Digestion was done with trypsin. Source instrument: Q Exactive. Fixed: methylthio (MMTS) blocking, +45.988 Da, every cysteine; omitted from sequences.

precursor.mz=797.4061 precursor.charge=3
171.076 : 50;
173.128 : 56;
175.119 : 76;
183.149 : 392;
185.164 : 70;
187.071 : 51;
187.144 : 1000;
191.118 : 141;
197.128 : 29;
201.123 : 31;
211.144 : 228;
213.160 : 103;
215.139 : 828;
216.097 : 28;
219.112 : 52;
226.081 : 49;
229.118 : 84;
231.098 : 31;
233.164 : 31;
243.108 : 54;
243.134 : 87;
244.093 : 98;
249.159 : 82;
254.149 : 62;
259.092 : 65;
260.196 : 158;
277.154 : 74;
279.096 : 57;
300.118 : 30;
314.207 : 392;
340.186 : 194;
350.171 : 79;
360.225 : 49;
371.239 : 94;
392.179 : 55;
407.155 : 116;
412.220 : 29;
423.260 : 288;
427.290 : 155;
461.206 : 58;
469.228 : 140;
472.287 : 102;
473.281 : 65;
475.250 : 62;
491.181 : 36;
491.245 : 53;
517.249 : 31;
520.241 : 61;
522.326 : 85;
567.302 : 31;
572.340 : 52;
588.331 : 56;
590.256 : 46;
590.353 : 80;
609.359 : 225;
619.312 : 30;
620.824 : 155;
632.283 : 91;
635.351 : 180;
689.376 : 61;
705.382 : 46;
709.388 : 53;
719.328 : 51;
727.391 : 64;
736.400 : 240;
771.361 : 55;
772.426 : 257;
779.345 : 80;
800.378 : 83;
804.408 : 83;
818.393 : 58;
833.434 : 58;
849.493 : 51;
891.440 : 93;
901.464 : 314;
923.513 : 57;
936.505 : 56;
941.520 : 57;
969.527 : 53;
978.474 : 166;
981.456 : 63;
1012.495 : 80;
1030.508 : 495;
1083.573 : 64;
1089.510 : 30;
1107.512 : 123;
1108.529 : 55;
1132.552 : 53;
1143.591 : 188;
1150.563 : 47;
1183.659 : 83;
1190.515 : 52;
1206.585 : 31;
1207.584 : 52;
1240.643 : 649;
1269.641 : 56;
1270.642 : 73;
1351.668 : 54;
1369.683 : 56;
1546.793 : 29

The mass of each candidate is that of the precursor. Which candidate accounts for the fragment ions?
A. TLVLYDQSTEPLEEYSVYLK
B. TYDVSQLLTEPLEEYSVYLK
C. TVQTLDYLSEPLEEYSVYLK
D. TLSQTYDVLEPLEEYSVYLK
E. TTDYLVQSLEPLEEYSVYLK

Best fit: A
Per candidate, the matched b and y ions number 18 for A, 12 for B, 13 for C, 13 for D and 12 for E.

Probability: 99%
Ion assignments:
* 260.196 = y2+
* 423.260 = y3+
* 522.326 = y4+
* 609.359 = y5+
* 772.426 = y6+
* 901.464 = y7+
* 1030.508 = y8+
* 1143.591 = y9+
* 1240.643 = y10+
* 620.824 = y10++
* 1369.683 = y11+
* 215.139 = b2+
* 314.207 = b3+
* 427.290 = b4+
* 590.353 = b5+
* 705.382 = b6+
* 833.434 = b7+
* 1150.563 = b10+
* 1012.495 = y8-H2O+
* 1351.668 = y11-H2O+
* 197.128 = b2-H2O+
* 572.340 = b5-H2O+
* 1132.552 = b10-H2O+
* 187.144 = a2+
* 183.149 = PL-CO internal
* 185.164 = LV-CO internal
* 211.144 = PL internal
* 213.160 = LV internal
* 216.097 = QS internal
* 231.098 = TE internal
* 243.134 = LE internal
* 244.093 = DQ internal
* 249.159 = LY-CO internal
* 259.092 = EE internal
* 277.154 = LY internal
* 279.096 = YD internal
* 340.186 = EPL internal
* 350.171 = YSV internal
* 392.179 = LYD internal
* 407.155 = YDQ internal
* 469.228 = EPLE internal
* 491.245 = VLYD internal
* 520.241 = LYDQ internal
* 719.328 = PLEEYS internal